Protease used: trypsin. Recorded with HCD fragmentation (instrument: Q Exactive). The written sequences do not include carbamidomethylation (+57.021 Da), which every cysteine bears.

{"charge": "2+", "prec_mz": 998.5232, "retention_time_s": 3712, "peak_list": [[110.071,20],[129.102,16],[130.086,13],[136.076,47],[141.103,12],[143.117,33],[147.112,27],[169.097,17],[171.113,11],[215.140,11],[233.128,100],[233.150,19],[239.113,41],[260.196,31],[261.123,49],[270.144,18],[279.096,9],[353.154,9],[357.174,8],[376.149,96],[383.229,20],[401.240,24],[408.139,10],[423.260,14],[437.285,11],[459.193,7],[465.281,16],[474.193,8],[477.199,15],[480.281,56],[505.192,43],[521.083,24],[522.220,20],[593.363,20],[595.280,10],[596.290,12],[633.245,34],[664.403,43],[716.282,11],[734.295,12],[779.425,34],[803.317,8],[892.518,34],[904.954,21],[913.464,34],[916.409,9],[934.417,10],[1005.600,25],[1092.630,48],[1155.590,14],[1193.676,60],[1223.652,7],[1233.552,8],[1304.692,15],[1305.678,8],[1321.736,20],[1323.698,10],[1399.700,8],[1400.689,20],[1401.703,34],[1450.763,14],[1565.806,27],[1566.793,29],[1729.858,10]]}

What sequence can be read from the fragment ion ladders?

Precursor at m/z 998.5232 and 2+, hence neutral mass 1995.032 Da.

y-ion series, C-terminus onward, starting at 19.018 (water plus a proton):
y1 147.112: +128.094 = K
y2 260.196: +113.084 = L/I
y3 423.260: +163.064 = Y
y4 480.281: +57.021 = G
y5 593.363: +113.082 = L/I
y6 664.403: +71.040 = A
y7 779.425: +115.022 = D
y8 892.518: +113.093 = L/I
y9 1005.600: +113.082 = L/I
y10 1092.630: +87.030 = S
y11 1193.676: +101.046 = T
y12 1321.736: +128.060 = Q
y14 1565.806: +244.070 = a gap that may be D + E, or M(+15.99) + P (this step gives no order)
Last y ion to MH+: 430.23 = unidentified residues

These steps get as far as (430.23 Da)(244.070 Da)QTSLLDALGYLK, leaving the gaps open. I and L are not distinguished.

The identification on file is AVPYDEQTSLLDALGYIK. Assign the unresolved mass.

The gap of 430.23 is AVPY, calculated 430.222.
The gap of 244.070 is DE, calculated 244.070.
Whole peptide: calculated 1995.020 Da, measured 1995.032.

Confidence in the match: almost certain
Peaks accounted for: 129.102: y1-H2O; 130.086: y1-NH3; 136.076: Imm-Y; 143.117: a2; 147.112: y1; 171.113: b2; 233.128: internal PY-CO; 260.196: y2; 261.123: internal PY; 279.096: internal YD; 357.174: internal DALG; 376.149: internal PYD; 408.139: internal YDE; 423.260: y3; 480.281: y4; 505.192: internal PYDE; 593.363: y5; 664.403: y6; 734.295: internal PYDEQT; 779.425: y7; 892.518: y8; 904.954: y16-NH3^2+; 913.464: y16^2+; 1005.600: y9; 1092.630: y10; 1193.676: y11; 1321.736: y12; 1565.806: y14